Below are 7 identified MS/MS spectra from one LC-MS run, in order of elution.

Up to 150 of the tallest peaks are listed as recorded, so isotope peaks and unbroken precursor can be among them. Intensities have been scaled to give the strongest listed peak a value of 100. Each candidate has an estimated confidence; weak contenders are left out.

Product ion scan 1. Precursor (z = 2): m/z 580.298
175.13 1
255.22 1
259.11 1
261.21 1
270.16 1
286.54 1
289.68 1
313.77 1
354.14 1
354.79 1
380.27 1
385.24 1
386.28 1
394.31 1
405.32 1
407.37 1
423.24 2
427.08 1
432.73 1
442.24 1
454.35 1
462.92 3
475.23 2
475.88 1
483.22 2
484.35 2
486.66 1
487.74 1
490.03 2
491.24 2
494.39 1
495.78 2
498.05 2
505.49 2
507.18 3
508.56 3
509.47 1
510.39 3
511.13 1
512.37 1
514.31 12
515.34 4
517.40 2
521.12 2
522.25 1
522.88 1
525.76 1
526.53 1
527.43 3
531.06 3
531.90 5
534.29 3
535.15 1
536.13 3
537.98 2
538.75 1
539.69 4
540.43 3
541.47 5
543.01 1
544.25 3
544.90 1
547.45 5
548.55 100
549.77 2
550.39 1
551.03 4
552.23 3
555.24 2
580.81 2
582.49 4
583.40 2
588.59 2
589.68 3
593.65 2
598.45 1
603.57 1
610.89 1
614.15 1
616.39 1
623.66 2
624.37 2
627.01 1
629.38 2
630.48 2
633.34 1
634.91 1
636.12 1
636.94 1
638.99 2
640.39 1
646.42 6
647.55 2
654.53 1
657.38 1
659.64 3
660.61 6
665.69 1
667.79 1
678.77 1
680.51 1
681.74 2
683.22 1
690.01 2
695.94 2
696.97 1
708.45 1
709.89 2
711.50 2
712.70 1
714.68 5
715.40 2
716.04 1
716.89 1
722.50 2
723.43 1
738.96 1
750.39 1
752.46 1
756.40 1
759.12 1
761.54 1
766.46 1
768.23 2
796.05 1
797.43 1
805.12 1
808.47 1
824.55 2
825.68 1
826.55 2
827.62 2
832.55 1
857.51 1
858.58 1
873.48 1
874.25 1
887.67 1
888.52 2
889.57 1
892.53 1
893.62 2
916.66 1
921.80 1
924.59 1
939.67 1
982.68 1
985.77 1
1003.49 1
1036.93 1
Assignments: 646.42 -> y5 | 514.31 -> b4 | 647.55 -> y5 iso1
Best candidate: IREDNM[+15.9949]LPR (0.90)
Taxon: Haloferax volcanii
Residues the ladder does not order: I1-D4, N5-R9

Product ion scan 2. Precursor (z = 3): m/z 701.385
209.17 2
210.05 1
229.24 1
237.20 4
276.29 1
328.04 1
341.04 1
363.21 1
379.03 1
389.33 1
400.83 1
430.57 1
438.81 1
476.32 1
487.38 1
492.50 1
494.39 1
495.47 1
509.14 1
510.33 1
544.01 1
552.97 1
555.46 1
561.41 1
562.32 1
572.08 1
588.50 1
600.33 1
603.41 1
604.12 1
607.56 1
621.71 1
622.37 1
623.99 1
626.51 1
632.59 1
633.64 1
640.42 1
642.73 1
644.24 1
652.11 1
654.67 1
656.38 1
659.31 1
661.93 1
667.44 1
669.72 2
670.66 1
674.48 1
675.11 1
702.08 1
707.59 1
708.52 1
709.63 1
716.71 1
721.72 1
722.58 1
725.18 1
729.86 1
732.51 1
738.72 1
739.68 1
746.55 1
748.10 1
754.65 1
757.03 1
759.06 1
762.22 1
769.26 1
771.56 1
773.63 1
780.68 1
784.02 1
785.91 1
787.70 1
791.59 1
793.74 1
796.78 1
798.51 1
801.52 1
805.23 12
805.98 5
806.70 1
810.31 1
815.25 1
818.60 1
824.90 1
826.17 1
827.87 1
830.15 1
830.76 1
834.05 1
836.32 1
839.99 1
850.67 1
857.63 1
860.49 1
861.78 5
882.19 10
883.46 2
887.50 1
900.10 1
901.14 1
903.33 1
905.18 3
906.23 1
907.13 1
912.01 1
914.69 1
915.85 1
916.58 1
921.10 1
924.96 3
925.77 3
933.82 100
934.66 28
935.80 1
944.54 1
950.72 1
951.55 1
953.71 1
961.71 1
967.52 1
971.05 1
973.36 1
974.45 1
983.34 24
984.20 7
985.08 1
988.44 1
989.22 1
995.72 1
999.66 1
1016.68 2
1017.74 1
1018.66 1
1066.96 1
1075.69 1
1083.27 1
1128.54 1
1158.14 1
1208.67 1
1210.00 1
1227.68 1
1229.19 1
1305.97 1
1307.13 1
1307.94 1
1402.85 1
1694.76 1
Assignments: 805.23 -> y14++ | 861.78 -> y15++ | 933.82 -> y17++ | 983.34 -> y18++ | 237.20 -> b2 | 209.17 -> a2
Best candidate: HVGSLPERPLPTQEATLTR (0.90)
Residues the ladder does not order: G3-S4, P6-R19

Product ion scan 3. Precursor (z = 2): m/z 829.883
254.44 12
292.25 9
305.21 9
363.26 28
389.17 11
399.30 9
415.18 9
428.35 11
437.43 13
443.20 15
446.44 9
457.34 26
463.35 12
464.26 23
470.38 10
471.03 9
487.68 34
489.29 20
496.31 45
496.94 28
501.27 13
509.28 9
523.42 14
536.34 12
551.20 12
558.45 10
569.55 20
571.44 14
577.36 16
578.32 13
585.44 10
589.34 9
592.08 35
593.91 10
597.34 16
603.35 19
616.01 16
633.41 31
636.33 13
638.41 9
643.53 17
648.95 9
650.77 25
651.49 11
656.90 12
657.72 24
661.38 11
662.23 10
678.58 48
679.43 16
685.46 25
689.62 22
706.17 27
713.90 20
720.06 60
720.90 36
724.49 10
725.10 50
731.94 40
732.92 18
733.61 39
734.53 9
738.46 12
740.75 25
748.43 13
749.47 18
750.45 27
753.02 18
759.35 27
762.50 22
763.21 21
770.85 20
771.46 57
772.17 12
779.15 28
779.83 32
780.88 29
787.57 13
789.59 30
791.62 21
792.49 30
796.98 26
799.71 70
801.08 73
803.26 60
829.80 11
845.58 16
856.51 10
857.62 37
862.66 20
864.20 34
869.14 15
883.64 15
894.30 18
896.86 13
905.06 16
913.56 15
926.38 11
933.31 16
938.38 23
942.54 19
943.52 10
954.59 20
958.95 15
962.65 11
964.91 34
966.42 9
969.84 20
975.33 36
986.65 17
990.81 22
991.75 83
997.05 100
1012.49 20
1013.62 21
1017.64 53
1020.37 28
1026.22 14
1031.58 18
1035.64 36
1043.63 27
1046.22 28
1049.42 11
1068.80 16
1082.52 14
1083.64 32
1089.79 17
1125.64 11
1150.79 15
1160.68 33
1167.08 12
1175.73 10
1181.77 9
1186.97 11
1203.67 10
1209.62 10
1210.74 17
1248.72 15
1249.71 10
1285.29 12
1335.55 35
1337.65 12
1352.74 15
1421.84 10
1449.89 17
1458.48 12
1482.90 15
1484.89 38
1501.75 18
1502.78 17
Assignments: 363.26 -> y3 | 464.26 -> y4 | 577.36 -> y5 | 733.61 -> y6 | 862.66 -> y7 | 991.75 -> y8 | 496.31 -> y8++ | 720.06 -> y12++ | 292.25 -> b3 | 1082.52 -> b9 | 1484.89 -> b13 | 536.34 -> b5-NH3 | 651.49 -> b6-NH3 | 734.53 -> y6 iso1
Best candidate: GYAFNDEERITGMR (0.99)
Residues the ladder does not order: G1-Y2, F4-D6, G12-M13

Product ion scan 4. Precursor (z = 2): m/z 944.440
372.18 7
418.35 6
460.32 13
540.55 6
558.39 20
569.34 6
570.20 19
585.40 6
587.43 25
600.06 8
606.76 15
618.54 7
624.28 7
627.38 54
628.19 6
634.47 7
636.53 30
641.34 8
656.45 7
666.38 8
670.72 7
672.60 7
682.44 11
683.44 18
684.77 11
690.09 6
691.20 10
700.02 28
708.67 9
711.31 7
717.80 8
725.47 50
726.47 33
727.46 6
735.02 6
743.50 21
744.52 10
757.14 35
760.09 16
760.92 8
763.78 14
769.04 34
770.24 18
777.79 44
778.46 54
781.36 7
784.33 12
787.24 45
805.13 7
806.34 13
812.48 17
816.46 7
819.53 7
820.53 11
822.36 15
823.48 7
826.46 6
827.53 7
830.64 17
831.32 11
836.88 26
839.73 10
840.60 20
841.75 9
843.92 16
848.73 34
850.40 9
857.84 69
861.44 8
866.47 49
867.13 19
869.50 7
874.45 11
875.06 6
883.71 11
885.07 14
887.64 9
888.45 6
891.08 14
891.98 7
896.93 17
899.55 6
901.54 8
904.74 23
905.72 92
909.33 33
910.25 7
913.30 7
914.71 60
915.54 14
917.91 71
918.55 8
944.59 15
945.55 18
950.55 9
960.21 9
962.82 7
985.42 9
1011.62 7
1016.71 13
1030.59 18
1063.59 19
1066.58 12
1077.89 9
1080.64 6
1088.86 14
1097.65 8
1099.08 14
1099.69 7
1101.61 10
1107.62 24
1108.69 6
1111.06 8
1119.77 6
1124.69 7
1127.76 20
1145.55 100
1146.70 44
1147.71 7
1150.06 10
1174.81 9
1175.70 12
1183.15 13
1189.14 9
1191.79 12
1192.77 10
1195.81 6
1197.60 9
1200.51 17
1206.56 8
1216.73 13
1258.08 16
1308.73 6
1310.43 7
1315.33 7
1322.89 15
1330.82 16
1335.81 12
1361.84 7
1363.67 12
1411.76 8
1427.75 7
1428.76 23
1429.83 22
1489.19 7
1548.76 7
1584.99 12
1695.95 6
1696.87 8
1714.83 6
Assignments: 460.32 -> y3 | 743.50 -> y6 | 1200.51 -> y9 | 636.53 -> y10++ | 787.24 -> y12++ | 874.45 -> b7 | 1030.59 -> b8 | 1145.55 -> b9 | 1216.73 -> b10 | 1428.76 -> b12 | 744.52 -> y6 iso1 | 1146.70 -> b9 iso1 | 1429.83 -> b12 iso1
Best candidate: TVDWDAWRDAPDRER (0.99)
Taxon: Haloferax volcanii
Residues the ladder does not order: T1-D3, W4-D5, P11-D12, R13-R15

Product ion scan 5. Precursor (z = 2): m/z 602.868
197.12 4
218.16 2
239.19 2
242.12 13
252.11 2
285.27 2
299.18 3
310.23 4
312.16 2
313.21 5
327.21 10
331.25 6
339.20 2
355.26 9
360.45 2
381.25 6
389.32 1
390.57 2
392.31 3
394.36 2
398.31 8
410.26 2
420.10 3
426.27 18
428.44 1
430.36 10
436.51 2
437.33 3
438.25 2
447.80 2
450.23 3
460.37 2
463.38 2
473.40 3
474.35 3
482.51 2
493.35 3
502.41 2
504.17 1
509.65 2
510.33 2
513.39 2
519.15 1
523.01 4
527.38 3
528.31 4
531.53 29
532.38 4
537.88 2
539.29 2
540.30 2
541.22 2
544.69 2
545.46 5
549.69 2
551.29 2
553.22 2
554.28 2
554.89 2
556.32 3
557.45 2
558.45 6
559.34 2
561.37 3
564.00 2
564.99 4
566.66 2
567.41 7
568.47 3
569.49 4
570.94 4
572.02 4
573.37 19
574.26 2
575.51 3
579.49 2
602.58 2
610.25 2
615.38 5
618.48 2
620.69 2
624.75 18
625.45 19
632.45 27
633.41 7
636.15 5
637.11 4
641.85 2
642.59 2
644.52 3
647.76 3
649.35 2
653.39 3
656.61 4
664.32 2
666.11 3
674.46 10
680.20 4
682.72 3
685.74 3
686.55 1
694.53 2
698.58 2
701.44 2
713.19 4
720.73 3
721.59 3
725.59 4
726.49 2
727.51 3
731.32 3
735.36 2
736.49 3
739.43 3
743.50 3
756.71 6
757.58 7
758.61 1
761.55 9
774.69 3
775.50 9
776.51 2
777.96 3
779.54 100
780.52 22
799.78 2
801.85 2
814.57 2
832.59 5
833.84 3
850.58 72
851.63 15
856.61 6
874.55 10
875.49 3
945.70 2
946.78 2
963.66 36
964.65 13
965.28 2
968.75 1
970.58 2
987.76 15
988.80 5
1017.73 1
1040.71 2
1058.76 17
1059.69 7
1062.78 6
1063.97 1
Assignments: 218.16 -> y2 | 331.25 -> y3 | 430.36 -> y4 | 531.53 -> y5 | 632.45 -> y6 | 779.54 -> y7 | 850.58 -> y8 | 963.66 -> y9 | 1062.78 -> y10 | 242.12 -> b3 | 355.26 -> b4 | 426.27 -> b5 | 573.37 -> b6 | 674.46 -> b7 | 775.50 -> b8 | 874.55 -> b9 | 987.76 -> b10 | 1058.76 -> b11 | 761.55 -> y7-H2O | 832.59 -> y8-H2O | 757.58 -> b8-H2O | 856.61 -> b9-H2O | 327.21 -> a4 | 398.31 -> a5 | 532.38 -> y5 iso1 | 574.26 -> b6 iso1 | 633.41 -> y6 iso1 | 758.61 -> b8-H2O iso1 | 776.51 -> b8 iso1 | 780.52 -> y7 iso1 | 851.63 -> y8 iso1 | 875.49 -> b9 iso1 | 964.65 -> y9 iso1 | 988.80 -> b10 iso1 | 1059.69 -> b11 iso1 | 1063.97 -> y10 iso1
Best candidate: AAVLAFTTVLAK (0.99)
Residues the ladder does not order: none

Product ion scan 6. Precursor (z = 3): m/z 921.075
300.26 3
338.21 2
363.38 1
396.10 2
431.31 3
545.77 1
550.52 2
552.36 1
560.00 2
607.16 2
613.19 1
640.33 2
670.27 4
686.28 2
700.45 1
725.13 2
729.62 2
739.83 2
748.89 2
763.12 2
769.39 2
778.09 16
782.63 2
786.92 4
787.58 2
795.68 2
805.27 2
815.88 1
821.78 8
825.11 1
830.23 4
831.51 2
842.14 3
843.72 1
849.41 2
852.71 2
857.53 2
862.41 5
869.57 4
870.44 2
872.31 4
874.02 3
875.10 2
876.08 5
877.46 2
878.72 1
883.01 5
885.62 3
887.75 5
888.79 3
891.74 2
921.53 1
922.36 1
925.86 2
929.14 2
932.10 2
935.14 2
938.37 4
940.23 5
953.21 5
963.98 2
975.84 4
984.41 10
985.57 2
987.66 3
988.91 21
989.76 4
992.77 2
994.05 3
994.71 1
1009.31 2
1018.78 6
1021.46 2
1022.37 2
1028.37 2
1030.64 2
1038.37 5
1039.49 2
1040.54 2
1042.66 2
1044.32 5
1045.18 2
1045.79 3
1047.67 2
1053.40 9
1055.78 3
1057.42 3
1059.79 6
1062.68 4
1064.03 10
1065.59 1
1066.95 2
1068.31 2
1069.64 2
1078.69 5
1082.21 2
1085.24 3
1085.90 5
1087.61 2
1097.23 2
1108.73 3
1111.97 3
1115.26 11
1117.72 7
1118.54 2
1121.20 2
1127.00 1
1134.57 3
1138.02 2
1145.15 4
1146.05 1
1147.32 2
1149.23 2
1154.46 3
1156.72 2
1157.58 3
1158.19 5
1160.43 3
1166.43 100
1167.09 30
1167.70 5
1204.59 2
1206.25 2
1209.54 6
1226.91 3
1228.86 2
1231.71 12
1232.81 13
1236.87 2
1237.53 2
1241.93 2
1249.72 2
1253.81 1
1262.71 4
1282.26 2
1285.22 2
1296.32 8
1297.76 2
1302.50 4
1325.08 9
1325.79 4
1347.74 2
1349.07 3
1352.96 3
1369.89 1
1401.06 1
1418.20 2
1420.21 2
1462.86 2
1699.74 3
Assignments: 984.41 -> y7 | 988.91 -> y15++ | 1053.40 -> y16++ | 1117.72 -> y17++ | 1166.43 -> y18++ | 778.09 -> y18+++ | 1231.71 -> y19++ | 300.26 -> b3 | 431.31 -> b4 | 985.57 -> y7 iso1
Best candidate: IGEMPEEPLAERYFDDSYEWER (0.99)
Residues the ladder does not order: I1-E3, P8-D15, D16-R22

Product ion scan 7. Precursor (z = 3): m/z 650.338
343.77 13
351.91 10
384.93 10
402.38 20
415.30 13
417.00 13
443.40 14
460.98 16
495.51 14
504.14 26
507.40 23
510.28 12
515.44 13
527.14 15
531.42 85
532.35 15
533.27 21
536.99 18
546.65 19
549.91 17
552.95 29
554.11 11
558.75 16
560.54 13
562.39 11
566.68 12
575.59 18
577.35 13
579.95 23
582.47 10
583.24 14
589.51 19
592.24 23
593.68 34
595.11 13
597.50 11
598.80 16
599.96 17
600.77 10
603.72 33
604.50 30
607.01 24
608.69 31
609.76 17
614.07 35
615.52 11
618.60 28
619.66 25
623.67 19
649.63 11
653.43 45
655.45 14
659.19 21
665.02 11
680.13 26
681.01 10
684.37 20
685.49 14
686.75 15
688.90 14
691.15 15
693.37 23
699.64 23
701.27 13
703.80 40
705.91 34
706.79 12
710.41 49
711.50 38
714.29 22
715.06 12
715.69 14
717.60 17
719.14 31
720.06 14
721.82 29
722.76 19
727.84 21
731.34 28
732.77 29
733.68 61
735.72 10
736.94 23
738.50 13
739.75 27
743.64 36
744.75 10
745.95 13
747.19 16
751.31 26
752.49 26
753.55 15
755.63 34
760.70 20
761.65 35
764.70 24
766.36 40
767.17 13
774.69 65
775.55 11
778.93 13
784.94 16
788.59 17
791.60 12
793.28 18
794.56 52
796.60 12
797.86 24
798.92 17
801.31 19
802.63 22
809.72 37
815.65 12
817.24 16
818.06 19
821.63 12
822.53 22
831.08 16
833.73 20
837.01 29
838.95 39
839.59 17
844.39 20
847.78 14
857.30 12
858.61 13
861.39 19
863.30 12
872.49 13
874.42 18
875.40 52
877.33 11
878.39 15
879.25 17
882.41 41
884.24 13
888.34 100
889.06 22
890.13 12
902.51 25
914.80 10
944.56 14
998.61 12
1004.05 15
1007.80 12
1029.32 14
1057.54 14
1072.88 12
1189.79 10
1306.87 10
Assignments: 402.38 -> y3 | 531.42 -> y4 | 743.64 -> y6 | 858.61 -> y7 | 688.90 -> y11++ | 875.40 -> y14++ | 944.56 -> b8 | 603.72 -> b10++ | 653.43 -> b11++ | 774.69 -> b13++ | 888.34 -> b15++ | 532.35 -> y4 iso1 | 744.75 -> y6 iso1
Best candidate: SITDREELFDVLEQVR (0.98)
Residues the ladder does not order: S1-I2, T3-R5, E6-L8, Q14-V15

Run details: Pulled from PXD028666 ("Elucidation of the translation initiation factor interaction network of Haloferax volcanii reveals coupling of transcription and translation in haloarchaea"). The origin of the sample is Haloferax volcanii. Sample conditions: material: cytoplasmic extract, nickel affinity eluate; extract: His6-tag co-affinity isolation, tryptic digest. For digestion, trypsin was used. How were the spectra acquired? On LTQ Orbitrap Velos, using CID. The fragment scans are low resolution (about ±0.5 m/z).